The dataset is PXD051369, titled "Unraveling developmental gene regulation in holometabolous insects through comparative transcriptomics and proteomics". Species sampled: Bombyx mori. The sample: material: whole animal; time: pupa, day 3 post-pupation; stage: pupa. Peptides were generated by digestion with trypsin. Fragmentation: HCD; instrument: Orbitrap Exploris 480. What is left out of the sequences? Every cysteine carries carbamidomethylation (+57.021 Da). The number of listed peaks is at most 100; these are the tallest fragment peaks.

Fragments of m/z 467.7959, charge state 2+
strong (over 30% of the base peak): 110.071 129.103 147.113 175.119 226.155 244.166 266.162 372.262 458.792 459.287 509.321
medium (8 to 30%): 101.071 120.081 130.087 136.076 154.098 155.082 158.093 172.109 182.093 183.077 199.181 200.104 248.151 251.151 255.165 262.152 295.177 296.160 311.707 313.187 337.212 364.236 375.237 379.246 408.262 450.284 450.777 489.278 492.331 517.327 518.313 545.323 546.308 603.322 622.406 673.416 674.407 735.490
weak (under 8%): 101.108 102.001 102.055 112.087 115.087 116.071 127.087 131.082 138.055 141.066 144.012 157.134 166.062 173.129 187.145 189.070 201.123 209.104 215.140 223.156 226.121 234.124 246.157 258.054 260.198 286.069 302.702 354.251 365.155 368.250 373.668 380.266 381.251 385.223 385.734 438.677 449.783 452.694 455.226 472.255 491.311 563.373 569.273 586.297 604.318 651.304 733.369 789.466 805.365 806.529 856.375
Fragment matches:
- 147.113: y1 +K
- 244.166: y2 +P
- 372.262: y3 +K
- 509.321: y4 +H
- 255.165: y4++
- 622.406: y5 +I
- 311.707: y5++
- 735.490: y6 +L
- 368.250: y6++
- 806.529: y7 +A
- 200.104: b2 +QA
- 313.187: b3 +L
- 129.103: y1-H2O
- 130.087: y1-NH3
- 226.155: y2-H2O
- 354.251: y3-H2O
- 491.311: y4-H2O
- 182.093: b2-H2O
- 183.077: b2-NH3
- 295.177: b3-H2O
- 296.160: b3-NH3
- 408.262: b4-H2O
- 545.323: b5-H2O
- 546.308: b5-NH3
- 673.416: b6-H2O
- 674.407: b6-NH3
- 337.212: b6-H2O++
- 101.071: a1
- 172.109: a2
- 458.792: prec-H2O++
- 459.287: prec-NH3++
- 223.156: internal IH-CO
- 251.151: internal IH
- 266.162: internal HK
- 364.236: internal LIH
- 379.246: internal IHK
- 492.331: internal LIHK
- 101.108: Imm-K
- 110.071: Imm-H
Matches:
1. QALIHKPK	firm, 99%
PTMs: none
Elemental formula: C43H75N13O10
Calculated mass: 933.5760 Da
Intensity explained: 70%
Residues whose order the peaks leave open: none